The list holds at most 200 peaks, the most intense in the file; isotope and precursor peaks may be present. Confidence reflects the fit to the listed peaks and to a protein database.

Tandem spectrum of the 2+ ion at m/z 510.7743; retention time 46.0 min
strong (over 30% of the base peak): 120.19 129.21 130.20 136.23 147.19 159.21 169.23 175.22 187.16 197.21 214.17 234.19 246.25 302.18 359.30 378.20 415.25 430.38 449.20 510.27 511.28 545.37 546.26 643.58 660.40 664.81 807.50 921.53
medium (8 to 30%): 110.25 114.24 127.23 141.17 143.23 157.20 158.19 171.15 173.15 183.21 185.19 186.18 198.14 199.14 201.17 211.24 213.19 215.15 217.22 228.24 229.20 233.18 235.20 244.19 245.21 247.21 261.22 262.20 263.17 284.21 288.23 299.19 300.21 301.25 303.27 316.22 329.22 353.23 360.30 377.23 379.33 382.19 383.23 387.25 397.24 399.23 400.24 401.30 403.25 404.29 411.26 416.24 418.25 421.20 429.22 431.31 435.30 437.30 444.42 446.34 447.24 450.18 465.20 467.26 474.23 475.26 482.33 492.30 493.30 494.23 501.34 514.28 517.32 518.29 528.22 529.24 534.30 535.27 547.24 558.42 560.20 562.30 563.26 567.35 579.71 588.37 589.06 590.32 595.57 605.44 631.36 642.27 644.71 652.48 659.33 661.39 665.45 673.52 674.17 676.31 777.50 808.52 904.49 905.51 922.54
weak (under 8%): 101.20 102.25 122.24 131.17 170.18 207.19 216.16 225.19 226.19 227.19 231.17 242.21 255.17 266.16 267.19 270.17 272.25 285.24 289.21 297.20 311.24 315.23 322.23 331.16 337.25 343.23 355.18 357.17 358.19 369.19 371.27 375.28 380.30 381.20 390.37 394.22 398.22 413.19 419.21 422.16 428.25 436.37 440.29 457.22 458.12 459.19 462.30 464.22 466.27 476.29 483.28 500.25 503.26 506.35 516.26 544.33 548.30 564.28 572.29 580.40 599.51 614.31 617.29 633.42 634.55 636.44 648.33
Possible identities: {"VNFDDALVK": 0.99}
Calculated monoisotopic mass: 1019.5288 Da
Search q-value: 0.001
Taxon: Trypanosoma brucei
Precursor neutral mass: 1019.534 Da
Order not shown by the fragments: none
Peak identities: 147.19 [y1]; 246.25 [y2]; 359.30 [y3]; 430.38 [y4]; 545.37 [y5]; 660.40 [y6]; 807.50 [y7]; 921.53 [y8]; 214.17 [b2]; 476.29 [b4]; 129.21 [y1-H2O]; 228.24 [y2-H2O]; 343.23 [b3-H2O]; 186.18 [a2]; 120.19 [immonium F]; 661.39 [y6 isotope]; 808.52 [y7 isotope]; 922.54 [y8 isotope]

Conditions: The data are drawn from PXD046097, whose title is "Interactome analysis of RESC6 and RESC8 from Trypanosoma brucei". Sample origin: Trypanosoma brucei. The study asks how the organizer protein RESC14 shapes protein interactions within the RNA editing substrate binding complex in Trypanosoma brucei mitochondria. RESC6 and RESC8 were TurboID-tagged in a RESC14 RNAi background, biotinylated mitochondrial proteins were pulled down with streptavidin, and the parental 29-13 cells served as the negative control. Recorded for this sample: strain: procyclic form 29-13; material: mitochondrial extract; extract: streptavidin pulldown of biotinylated proteins; genotype: RESC8-TurboID, RESC14 RNAi. Cleaved with trypsin. Instrument = Orbitrap Fusion Lumos; fragmentation = HCD. Fragments were measured at unit resolution, so match them within 0.5 m/z.